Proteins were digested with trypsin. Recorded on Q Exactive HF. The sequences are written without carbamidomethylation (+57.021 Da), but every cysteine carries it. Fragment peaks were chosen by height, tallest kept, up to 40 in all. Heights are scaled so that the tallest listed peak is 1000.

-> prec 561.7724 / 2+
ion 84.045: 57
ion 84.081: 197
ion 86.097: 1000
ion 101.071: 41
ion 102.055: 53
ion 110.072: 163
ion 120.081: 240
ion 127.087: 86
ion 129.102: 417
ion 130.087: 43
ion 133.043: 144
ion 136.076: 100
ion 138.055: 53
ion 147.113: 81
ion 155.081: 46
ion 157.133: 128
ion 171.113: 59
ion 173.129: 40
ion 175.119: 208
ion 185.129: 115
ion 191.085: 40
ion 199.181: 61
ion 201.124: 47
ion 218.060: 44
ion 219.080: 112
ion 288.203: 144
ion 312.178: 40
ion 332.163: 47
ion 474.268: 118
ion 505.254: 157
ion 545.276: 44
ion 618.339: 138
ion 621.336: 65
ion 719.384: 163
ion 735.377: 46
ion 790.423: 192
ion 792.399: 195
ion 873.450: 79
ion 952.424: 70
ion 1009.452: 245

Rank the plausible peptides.
IGCGNFGEIR (0.99)

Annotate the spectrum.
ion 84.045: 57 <imm E-H2O>
ion 84.081: 197 <unknown>
ion 86.097: 1000 <imm L/I>
ion 101.071: 41 <unknown>
ion 102.055: 53 <imm E>
ion 110.072: 163 <unknown>
ion 120.081: 240 <imm F>
ion 127.087: 86 <unknown>
ion 129.102: 417 <unknown>
ion 130.087: 43 <unknown>
ion 133.043: 144 <imm C(cam)>
ion 136.076: 100 <unknown>
ion 138.055: 53 <unknown>
ion 147.113: 81 <unknown>
ion 155.081: 46 <unknown>
ion 157.133: 128 <unknown>
ion 171.113: 59 <b2>
ion 173.129: 40 <unknown>
ion 175.119: 208 <y1>
ion 185.129: 115 <unknown>
ion 191.085: 40 <unknown>
ion 199.181: 61 <unknown>
ion 201.124: 47 <unknown>
ion 218.060: 44 <internal GC>
ion 219.080: 112 <unknown>
ion 288.203: 144 <y2>
ion 312.178: 40 <unknown>
ion 332.163: 47 <unknown>
ion 474.268: 118 <y4>
ion 505.254: 157 <unknown>
ion 545.276: 44 <unknown>
ion 618.339: 138 <unknown>
ion 621.336: 65 <y5>
ion 719.384: 163 <unknown>
ion 735.377: 46 <y6>
ion 790.423: 192 <unknown>
ion 792.399: 195 <y7>
ion 873.450: 79 <unknown>
ion 952.424: 70 <y8>
ion 1009.452: 245 <y9>

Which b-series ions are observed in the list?
b2.

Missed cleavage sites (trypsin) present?
Count: 0.

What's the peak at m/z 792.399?
The signal at m/z 792.399 corresponds to y7, namely the last 7 residues (GNFGEIR), charge 1+.

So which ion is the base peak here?
m/z 86.097 is imm L/I: the immonium ion of leucine or isoleucine.